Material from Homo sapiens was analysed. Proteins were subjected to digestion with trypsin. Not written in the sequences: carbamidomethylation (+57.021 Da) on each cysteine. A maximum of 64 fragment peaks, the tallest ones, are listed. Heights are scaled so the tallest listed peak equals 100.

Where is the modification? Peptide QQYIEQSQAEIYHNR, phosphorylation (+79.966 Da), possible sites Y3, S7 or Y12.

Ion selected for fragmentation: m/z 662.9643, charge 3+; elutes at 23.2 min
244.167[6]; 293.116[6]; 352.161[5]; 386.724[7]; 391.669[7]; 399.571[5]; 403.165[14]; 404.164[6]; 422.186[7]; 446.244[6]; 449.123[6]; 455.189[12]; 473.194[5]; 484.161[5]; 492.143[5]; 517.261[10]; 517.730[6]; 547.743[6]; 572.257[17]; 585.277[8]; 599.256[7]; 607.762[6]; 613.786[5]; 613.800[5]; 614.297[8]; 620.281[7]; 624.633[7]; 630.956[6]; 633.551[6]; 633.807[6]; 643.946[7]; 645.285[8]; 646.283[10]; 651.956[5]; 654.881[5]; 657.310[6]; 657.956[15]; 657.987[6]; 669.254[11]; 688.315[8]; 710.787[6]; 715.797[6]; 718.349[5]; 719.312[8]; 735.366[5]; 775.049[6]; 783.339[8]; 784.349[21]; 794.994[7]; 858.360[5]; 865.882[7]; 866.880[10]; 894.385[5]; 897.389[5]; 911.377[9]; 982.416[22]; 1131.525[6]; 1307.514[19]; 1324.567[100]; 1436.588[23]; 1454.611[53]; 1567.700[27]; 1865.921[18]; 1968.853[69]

The peptide is QQYIEQSQAEIY[Phospho]HNR; the site is Y12. Looking at y4 at 669.254, y6 at 911.377 and y7 at 982.416, the match is with Y12, not with S7. The assignment to Y12 agrees with y7 at 982.416, y11 at 1454.611 and y12 at 1567.700, while the assignment to Y3 does not.

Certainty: 99%
Ions assigned: 1454.611 y11; 1567.700 y12; 1436.588 y11-H2O; 982.416 y7; 784.349 y12++; 403.165 b3-NH3; 669.254 y4; 911.377 y6; 645.285 b5-NH3; 599.256 y9++; 865.882 y13++; 620.281 y14+++; 391.669 y5++